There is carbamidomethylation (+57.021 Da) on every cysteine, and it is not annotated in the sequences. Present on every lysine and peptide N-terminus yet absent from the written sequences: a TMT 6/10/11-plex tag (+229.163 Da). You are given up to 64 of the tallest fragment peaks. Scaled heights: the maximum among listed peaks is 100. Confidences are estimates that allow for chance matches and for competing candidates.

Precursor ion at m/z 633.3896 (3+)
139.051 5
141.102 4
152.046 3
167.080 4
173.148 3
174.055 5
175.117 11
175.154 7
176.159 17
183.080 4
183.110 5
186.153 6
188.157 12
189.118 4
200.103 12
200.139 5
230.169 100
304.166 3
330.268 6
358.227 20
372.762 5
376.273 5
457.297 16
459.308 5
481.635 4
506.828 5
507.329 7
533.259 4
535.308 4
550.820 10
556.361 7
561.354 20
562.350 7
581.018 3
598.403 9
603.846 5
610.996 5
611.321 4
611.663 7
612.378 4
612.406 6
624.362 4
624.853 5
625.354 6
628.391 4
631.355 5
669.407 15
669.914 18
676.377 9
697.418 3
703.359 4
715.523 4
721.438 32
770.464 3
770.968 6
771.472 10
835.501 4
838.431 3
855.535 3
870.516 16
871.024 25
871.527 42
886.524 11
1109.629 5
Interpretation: QVPTKPIDGQK [high]
PTMs: only the fixed ones; Elemental formula: C77[13C]12H151N18[15N]3O23; Monoisotopic mass: 1897.1605 Da; Mass error: -7.1 ppm; Matched intensity: 46%; Precursor neutral mass: 1897.147 Da
Peak labels: 230.169 is intact tag; 358.227 is b1; 376.273 is y1; 457.297 is b2; 506.828 is b5²⁺; 507.329 is b5²⁺ iso1; 556.361 is int PTK; 561.354 is y3; 669.407 is b8²⁺; 669.914 is b8²⁺ iso1; 676.377 is y4; 721.438 is y9²⁺; 770.968 is y10²⁺; 771.472 is y10²⁺ iso1; 886.524 is y6

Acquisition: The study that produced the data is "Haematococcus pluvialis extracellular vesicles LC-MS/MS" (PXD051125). Recorded for this sample: organism: Haematococcus pluvialis; material: extracellular vesicles from culture medium; treatment: high light (350 µmol/m2/s) and sodium acetate (45 mM) stress; extract: exosome protein extraction kit, tryptic peptides; method: TMT labelling, HPLC fractionation, LC-MS/MS. Proteins were digested with trypsin.